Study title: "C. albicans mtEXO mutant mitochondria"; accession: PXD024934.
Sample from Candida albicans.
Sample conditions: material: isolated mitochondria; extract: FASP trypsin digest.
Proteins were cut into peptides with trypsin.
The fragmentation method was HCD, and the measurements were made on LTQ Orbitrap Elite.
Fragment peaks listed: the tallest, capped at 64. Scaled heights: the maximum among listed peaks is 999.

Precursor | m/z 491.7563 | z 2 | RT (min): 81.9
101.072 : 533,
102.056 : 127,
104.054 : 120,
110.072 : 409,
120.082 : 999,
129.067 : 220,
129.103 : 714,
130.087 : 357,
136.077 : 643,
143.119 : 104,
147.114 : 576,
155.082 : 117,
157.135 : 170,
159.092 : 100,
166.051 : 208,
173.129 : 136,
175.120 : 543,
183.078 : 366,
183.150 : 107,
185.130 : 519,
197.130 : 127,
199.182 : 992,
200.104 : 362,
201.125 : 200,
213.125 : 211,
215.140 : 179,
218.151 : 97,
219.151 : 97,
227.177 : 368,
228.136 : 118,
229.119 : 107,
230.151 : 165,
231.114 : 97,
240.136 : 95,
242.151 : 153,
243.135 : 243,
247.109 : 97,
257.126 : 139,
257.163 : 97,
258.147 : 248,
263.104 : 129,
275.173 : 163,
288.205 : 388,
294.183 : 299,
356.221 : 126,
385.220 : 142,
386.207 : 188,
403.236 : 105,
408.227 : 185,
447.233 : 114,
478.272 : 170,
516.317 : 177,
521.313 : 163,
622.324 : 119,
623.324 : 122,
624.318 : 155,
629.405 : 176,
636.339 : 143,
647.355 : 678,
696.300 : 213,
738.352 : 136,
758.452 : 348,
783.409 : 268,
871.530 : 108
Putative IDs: {"AQFDLNFK": "firm, 99%"}
PTMs: none
Formula: C46H67N11O13
Monoisotopic mass: 981.4920 Da
Error: +6.2 ppm
Matched intensity: 32%
Cleavages seen: 6 of 7
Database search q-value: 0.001
Source protein: ATPase synthesis protein 25, mitochondrial (ATP25, Q59UH7)
Protein positions: 282-289
Taxon: Candida albicans
Order taken from the database: A1-Q2
Explained peaks: {"147.11": "y1", "294.18": "y2", "408.23": "y3", "521.31": "y4", "636.34": "y5", "783.41": "y6", "200.10": "b2", "129.10": "y1-H2O", "130.09": "y1-NH3", "447.23": "y7-H2O++", "183.08": "b2-NH3", "101.07": "Q immonium", "120.08": "F immonium"}